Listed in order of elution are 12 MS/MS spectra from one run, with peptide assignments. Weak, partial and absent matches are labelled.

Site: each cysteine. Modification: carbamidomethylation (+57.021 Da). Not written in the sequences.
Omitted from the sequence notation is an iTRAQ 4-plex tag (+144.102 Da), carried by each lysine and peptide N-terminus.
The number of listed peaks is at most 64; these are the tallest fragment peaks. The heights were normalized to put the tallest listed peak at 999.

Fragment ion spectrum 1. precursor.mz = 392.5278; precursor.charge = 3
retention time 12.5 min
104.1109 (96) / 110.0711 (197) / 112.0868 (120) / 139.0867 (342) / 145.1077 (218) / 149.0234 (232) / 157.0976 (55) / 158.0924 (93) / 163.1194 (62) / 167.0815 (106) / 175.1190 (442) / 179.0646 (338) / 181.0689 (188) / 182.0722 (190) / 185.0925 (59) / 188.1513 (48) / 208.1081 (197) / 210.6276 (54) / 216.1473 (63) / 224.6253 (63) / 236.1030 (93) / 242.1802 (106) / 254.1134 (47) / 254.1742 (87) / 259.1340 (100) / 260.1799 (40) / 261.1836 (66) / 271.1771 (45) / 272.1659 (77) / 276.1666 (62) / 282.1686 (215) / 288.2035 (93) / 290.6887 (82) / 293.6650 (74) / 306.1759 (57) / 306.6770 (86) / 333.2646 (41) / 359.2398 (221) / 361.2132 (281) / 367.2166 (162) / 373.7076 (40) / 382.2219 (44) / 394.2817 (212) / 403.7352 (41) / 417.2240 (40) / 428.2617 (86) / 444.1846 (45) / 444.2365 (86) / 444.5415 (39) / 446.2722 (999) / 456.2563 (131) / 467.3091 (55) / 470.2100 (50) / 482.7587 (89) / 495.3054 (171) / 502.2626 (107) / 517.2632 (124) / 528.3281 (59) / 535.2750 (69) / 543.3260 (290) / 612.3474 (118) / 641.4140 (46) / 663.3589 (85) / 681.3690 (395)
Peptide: HPSS[Phospho]PSALR (prob. 85%); or HPS[Phospho]SPSALR (prob. 15%)
Cleavages seen: 6 of 8
Peak labels for the first candidate: 110.0711 Imm-H, 112.0868 Imm-R-NH3, 145.1077 cleaved tag, 157.0976 int PS-CO, 158.0924 y1-NH3, 167.0815 int PS-H2O, 175.1190 y1, 185.0925 int PS, 224.6253 b3-H2O^2+, 254.1742 a1, 271.1771 y2-NH3, 272.1659 y5^2+, 282.1686 b1, 288.2035 y2, 306.6770 y6-H3PO4^2+, 359.2398 y3, 361.2132 b2-H2O, 428.2617 y4-H2O, 446.2722 y4, 535.2750 b4-H3PO4, 543.3260 y5, 612.3474 y6-H3PO4

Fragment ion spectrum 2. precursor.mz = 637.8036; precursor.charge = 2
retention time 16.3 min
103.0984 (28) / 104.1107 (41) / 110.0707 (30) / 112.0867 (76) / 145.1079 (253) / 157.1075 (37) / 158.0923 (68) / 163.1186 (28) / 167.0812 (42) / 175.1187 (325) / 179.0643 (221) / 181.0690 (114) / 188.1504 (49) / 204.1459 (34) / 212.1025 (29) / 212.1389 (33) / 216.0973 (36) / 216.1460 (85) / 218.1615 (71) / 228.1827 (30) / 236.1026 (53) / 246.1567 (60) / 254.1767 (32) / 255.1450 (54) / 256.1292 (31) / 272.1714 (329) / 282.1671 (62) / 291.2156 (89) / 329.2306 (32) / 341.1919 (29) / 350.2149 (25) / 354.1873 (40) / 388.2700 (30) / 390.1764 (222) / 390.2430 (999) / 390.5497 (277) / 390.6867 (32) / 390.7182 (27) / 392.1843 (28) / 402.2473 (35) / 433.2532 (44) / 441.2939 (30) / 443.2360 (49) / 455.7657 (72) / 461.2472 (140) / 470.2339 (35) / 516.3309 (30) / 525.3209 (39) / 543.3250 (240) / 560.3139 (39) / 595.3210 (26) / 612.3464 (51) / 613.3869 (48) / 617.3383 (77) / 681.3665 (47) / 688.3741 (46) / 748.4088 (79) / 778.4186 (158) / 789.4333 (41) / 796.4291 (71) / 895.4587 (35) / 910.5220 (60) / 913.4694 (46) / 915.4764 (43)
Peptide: no reliable match

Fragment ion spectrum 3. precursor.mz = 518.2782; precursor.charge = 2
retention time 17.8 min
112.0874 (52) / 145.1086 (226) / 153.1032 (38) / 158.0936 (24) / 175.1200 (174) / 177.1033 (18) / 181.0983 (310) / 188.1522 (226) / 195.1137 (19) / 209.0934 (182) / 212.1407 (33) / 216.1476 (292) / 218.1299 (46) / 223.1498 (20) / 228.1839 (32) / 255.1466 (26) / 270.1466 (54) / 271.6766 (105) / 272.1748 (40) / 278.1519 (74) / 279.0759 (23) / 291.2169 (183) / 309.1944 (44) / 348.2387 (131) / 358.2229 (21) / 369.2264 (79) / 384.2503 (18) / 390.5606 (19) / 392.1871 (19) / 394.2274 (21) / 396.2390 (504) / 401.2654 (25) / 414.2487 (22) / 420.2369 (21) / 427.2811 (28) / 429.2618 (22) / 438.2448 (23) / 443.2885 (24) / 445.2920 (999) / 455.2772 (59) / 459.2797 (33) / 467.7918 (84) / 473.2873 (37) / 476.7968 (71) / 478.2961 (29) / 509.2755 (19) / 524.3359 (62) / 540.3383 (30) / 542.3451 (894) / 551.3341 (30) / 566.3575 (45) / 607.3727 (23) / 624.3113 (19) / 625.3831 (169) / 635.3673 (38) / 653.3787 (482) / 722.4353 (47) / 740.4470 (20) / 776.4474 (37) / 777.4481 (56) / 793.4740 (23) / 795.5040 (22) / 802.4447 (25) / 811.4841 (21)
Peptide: APT[Phospho]PPGK (prob. 95%)
Cleavages seen: 5 of 6; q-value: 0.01
Peak labels: 145.1086 cleaved tag, 188.1522 a1, 195.1137 int PP, 216.1476 b1, 271.6766 y4^2+, 272.1748 y4^2+ isotope, 279.0759 int PT[Phospho], 291.2169 y1, 348.2387 y2, 396.2390 b3-H3PO4, 427.2811 y3-H2O, 445.2920 y3, 509.2755 parent-H2O^2+, 524.3359 y4-H2O, 542.3451 y4, 625.3831 y5-H3PO4, 722.4353 y6-H3PO4

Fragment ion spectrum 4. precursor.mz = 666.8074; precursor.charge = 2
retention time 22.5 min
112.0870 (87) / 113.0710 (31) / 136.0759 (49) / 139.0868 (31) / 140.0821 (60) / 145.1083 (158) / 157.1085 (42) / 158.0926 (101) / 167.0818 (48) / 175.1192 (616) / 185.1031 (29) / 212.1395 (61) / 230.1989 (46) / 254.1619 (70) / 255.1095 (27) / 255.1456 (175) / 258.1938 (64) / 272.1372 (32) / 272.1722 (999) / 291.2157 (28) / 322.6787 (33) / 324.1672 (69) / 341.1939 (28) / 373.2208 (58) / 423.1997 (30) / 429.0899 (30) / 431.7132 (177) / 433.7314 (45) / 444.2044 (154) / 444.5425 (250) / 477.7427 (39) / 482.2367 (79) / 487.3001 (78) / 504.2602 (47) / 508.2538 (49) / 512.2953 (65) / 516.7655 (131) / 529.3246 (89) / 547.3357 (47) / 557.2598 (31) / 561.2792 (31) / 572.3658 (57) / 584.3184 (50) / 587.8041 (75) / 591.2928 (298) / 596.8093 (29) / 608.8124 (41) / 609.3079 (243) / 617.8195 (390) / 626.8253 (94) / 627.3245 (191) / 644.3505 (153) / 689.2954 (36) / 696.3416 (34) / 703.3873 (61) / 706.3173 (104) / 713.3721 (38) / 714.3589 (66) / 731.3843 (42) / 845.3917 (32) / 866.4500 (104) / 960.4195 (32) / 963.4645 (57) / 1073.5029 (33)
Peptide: IDRDSYS[Phospho]PR (prob. 99%)
Cleavages seen: 7 of 8; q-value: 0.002
Peak labels: 112.0870 Imm-R-NH3, 136.0759 Imm-Y, 145.1083 cleaved tag, 157.1085 y1-H2O, 158.0926 y1-NH3, 175.1192 y1, 230.1989 a1, 254.1619 y2-H2O, 255.1456 y2-NH3, 258.1938 b1, 272.1372 int DR, 272.1722 y2, 322.6787 b4^2+, 341.1939 y3-H3PO4, 373.2208 b2, 431.7132 y7-H3PO4^2+, 482.2367 b7-H3PO4^2+, 504.2602 y4-H3PO4, 512.2953 b3-NH3, 529.3246 b3, 591.2928 y5-H3PO4, 617.8195 parent-H3PO4^2+, 627.3245 b4-NH3, 644.3505 b4, 703.3873 a5, 706.3173 y6-H3PO4, 713.3721 b5-H2O, 714.3589 b5-NH3, 731.3843 b5, 963.4645 b7-H3PO4

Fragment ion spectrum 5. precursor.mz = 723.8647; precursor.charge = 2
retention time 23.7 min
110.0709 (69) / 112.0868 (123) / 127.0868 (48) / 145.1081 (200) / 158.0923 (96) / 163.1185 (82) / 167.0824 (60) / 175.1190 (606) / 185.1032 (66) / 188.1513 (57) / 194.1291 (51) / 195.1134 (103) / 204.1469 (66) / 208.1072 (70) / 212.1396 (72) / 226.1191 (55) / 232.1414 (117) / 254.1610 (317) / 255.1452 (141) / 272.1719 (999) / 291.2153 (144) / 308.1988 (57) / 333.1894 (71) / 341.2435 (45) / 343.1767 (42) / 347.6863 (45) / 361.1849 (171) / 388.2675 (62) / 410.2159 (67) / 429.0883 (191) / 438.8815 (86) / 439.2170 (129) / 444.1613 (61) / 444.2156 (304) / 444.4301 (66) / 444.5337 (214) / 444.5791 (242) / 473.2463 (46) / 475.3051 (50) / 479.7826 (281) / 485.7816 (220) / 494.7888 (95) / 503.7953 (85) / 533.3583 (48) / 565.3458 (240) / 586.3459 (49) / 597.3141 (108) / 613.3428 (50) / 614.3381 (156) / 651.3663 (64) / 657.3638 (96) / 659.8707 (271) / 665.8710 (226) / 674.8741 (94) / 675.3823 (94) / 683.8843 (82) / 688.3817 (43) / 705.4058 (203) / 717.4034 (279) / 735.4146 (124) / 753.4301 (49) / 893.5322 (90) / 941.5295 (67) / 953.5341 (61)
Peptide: SEPRPPISS[Phospho]PR (prob. 95%); or SEPRPPIS[Phospho]SPR (prob. 5%)
Cleavages seen: 5 of 10; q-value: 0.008
Peak labels for the first candidate: 112.0868 Imm-R-NH3, 145.1081 cleaved tag, 158.0923 y1-NH3, 175.1190 y1, 204.1469 a1, 232.1414 b1, 254.1610 y2-H2O, 255.1452 y2-NH3, 272.1719 y2, 308.1988 int PPI, 333.1894 a2, 343.1767 b2-H2O, 347.6863 b5-NH3^2+, 361.1849 b2, 494.7888 y9-H3PO4^2+, 586.3459 a4, 597.3141 b4-NH3, 614.3381 b4, 674.8741 parent-H3PO4^2+, 675.3823 parent-H3PO4^2+ isotope, 735.4146 y7-H3PO4

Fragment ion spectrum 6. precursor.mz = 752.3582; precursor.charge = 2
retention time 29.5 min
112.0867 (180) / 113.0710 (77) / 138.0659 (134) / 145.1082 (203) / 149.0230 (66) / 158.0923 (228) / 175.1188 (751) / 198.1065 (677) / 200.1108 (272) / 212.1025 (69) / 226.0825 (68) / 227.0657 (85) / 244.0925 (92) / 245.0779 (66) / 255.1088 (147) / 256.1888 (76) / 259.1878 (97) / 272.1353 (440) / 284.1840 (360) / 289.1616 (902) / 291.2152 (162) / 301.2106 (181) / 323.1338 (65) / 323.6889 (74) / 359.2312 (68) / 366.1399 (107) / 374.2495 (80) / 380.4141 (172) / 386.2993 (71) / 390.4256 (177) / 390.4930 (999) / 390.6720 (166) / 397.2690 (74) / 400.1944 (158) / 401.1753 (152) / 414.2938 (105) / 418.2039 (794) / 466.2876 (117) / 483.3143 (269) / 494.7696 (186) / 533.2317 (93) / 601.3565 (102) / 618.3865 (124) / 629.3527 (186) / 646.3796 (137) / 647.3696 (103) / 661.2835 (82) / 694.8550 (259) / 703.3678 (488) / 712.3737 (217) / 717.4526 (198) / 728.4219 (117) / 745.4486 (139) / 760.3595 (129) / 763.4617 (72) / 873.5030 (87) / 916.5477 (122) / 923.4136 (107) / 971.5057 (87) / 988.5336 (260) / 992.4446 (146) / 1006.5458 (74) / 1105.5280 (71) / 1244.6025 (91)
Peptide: RIS[Phospho]YVQDENR (prob. 99%)
Cleavages seen: 9 of 9; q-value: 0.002
Peak labels: 112.0867 Imm-R-NH3, 145.1082 cleaved tag, 158.0923 y1-NH3, 175.1188 y1, 227.0657 int DE-H2O, 244.0925 int QD, 245.0779 int DE, 272.1353 y2-NH3, 289.1616 y2, 301.2106 b1, 386.2993 a2, 397.2690 b2-NH3, 400.1944 y3-H2O, 401.1753 y3-NH3, 414.2938 b2, 418.2039 y3, 483.3143 b3-H3PO4, 494.7696 b7-H3PO4^2+, 533.2317 y4, 646.3796 b4-H3PO4, 661.2835 y5, 703.3678 parent-H3PO4^2+, 745.4486 b5-H3PO4, 760.3595 y6, 873.5030 b6-H3PO4, 923.4136 y7, 988.5336 b7-H3PO4, 992.4446 y8-H3PO4, 1105.5280 y9-H3PO4

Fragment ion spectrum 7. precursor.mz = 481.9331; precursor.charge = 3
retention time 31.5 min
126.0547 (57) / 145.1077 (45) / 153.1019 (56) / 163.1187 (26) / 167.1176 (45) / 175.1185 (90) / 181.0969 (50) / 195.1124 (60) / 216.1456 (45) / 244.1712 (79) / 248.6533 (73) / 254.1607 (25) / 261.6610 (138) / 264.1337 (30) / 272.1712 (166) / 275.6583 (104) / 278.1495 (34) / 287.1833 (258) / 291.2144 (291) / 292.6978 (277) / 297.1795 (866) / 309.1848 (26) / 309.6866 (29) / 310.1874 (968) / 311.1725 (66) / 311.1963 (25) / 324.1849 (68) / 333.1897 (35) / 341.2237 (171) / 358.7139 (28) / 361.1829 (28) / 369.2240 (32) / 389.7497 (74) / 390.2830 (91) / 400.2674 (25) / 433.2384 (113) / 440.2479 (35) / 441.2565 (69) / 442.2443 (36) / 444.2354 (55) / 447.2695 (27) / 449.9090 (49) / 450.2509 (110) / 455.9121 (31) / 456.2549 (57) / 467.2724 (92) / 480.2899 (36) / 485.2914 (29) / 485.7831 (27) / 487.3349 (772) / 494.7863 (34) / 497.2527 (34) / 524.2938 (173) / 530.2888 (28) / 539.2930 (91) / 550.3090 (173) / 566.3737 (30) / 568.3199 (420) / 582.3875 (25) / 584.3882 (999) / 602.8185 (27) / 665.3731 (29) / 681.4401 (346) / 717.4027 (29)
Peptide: AAPTT[Phospho]PPPPVK (prob. 90%); or AAPT[Phospho]TPPPPVK (prob. 10%)
Cleavages seen: 8 of 10
Peak labels for the first candidate: 145.1077 cleaved tag, 167.1176 int PP-CO, 195.1124 int PP, 216.1456 b1, 244.1712 y3^2+, 287.1833 b2, 291.2144 y1, 292.6978 y4^2+, 341.2237 y5^2+, 389.7497 y6^2+, 390.2830 y2, 467.2724 b4-H2O, 487.3349 y3, 566.3737 y4-H2O, 568.3199 b5-H3PO4, 584.3882 y4, 665.3731 b6-H3PO4, 681.4401 y5

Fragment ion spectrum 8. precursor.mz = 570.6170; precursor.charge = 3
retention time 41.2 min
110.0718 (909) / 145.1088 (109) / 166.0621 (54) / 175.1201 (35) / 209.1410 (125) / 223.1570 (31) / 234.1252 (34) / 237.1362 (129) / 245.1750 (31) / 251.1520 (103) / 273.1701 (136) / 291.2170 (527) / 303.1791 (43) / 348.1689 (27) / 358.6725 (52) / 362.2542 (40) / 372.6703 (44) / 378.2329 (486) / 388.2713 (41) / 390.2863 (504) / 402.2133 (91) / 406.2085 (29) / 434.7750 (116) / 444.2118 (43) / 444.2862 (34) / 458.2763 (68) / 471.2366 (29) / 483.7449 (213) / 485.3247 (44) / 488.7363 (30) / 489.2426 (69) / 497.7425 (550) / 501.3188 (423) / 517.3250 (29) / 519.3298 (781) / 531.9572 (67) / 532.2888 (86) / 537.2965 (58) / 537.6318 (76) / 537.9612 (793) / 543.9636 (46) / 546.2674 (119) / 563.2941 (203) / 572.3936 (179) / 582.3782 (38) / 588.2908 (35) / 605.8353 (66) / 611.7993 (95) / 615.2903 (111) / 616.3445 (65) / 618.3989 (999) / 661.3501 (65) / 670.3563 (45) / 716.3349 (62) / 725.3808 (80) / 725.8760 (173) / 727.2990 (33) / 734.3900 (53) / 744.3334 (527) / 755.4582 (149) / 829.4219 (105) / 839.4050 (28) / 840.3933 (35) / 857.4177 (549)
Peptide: QESGS[Phospho]EIHVEVK (prob. 95%)
Cleavages seen: 10 of 11; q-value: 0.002
Peak labels: 110.0718 Imm-H, 145.1088 cleaved tag, 209.1410 int HV-CO, 223.1570 int IH-CO, 237.1362 int HV, 245.1750 a1, 251.1520 int IH, 273.1701 b1, 291.2170 y1, 378.2329 y5^2+, 390.2863 y2, 402.2133 b2, 434.7750 y6^2+, 471.2366 b3-H2O, 489.2426 b3, 497.7425 b8-H3PO4^2+, 501.3188 y3-H2O, 519.3298 y3, 537.9612 parent-H3PO4^3+, 546.2674 b4, 605.8353 y10-H3PO4^2+, 611.7993 b10-H3PO4^2+, 615.2903 b5-H3PO4, 618.3989 y4, 670.3563 y11-H3PO4^2+, 744.3334 b6-H3PO4, 755.4582 y5, 857.4177 b7-H3PO4

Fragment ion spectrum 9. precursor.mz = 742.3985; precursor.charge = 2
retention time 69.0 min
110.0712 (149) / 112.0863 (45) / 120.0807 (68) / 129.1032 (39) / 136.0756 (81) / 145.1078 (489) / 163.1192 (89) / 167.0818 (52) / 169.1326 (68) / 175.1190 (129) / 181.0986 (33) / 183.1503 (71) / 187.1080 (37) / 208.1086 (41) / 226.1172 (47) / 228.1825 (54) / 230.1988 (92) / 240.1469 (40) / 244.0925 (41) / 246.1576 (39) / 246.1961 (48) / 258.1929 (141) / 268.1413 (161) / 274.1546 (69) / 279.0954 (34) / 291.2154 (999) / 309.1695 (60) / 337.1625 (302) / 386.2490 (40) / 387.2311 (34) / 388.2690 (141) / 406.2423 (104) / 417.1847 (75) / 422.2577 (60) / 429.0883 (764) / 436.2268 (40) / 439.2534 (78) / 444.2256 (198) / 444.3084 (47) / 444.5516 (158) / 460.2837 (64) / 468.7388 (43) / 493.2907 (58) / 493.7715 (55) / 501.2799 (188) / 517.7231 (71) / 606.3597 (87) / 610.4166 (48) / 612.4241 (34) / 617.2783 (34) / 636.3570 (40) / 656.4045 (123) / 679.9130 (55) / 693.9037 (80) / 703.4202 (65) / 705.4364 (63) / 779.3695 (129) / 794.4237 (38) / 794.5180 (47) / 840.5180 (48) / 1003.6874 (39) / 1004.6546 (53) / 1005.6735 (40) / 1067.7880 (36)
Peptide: IQDYDVSLDK (prob. 95%)
Cleavages seen: 7 of 9; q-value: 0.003
Peak labels: 136.0756 Imm-Y, 145.1078 cleaved tag, 230.1988 a1, 258.1929 b1, 291.2154 y1, 386.2490 b2, 406.2423 y2, 501.2799 b3, 606.3597 y4, 779.3695 b5

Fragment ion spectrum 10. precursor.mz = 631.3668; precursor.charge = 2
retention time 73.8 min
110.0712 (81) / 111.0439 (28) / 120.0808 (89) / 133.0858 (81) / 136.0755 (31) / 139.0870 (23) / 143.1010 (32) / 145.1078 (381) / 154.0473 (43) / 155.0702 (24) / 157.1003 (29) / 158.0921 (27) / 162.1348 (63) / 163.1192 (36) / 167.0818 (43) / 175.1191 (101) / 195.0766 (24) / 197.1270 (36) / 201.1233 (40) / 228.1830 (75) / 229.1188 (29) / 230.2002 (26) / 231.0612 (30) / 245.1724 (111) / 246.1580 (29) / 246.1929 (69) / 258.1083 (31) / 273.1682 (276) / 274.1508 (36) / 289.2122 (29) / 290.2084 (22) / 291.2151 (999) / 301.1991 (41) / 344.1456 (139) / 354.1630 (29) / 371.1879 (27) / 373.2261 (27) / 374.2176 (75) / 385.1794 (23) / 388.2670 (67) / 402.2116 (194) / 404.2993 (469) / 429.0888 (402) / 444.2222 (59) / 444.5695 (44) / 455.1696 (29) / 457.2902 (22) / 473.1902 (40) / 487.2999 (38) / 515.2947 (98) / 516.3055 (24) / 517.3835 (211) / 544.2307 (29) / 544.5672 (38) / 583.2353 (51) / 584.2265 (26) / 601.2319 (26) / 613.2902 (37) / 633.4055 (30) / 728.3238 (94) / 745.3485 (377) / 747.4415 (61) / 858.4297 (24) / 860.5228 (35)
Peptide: QELDDILK (prob. 90%)
Cleavages seen: 6 of 7; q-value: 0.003
Peak labels: 145.1078 cleaved tag, 201.1233 int LD-CO, 229.1188 int LD, 231.0612 int DD, 245.1724 a1, 273.1682 b1, 291.2151 y1, 344.1456 int LDD, 402.2116 b2, 404.2993 y2, 473.1902 int ELDD, 487.2999 a3, 515.2947 b3, 516.3055 b3 isotope, 517.3835 y3, 613.2902 b4-NH3, 728.3238 b5-NH3, 745.3485 b5, 747.4415 y5, 858.4297 b6, 860.5228 y6

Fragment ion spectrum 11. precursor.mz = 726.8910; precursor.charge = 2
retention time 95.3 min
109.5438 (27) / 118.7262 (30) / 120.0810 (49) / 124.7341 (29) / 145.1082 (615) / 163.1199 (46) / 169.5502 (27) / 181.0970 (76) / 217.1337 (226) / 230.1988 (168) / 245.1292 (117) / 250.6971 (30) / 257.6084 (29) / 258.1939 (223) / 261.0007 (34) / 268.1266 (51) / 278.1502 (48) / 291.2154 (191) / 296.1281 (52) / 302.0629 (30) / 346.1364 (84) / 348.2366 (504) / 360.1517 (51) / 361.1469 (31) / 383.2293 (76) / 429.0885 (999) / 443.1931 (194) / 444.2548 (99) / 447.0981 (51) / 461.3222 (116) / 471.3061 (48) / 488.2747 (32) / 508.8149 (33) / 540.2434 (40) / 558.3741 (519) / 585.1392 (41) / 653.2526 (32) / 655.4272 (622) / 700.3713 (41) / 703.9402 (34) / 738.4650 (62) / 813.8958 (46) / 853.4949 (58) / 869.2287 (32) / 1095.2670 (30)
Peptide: LPFDT[Phospho]PPIGK (prob. 98%)
Cleavages seen: 6 of 9; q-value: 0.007
Peak labels: 120.0810 Imm-F, 145.1082 cleaved tag, 217.1337 int PF-CO, 230.1988 a1, 245.1292 int PF, 258.1939 b1, 291.2154 y1, 348.2366 y2, 360.1517 int PFD, 461.3222 y3, 558.3741 y4, 655.4272 y5, 738.4650 y6-H3PO4, 853.4949 y7-H3PO4

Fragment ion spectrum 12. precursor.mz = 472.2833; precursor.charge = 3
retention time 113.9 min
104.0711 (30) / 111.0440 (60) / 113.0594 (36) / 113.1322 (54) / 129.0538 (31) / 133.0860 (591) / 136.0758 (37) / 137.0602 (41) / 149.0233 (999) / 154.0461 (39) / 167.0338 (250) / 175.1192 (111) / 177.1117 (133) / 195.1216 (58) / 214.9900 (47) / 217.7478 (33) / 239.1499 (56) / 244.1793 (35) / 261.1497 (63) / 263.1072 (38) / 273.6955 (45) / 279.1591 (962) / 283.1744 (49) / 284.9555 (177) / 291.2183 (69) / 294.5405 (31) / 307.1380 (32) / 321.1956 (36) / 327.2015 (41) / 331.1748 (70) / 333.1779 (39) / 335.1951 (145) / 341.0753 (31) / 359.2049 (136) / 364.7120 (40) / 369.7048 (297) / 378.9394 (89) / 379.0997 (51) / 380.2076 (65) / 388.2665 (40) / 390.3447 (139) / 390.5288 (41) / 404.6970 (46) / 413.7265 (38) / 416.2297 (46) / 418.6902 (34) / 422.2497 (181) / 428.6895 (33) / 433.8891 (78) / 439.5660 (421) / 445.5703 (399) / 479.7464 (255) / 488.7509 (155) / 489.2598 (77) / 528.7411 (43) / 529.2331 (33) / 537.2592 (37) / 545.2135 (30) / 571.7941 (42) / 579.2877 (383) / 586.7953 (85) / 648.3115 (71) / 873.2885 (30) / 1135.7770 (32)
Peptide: unassigned

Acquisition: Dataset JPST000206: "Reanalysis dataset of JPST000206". Sampled organism(s): Homo sapiens. Sample conditions: strain: HCT116; material: cells; extract: IMAC phosphopeptide enrichment; itraq mix: metastatic clone (116, 117) and non-metastatic parent clone (114, 115). The digesting enzyme was trypsin. Instrument for these spectra: LTQ Orbitrap Velos.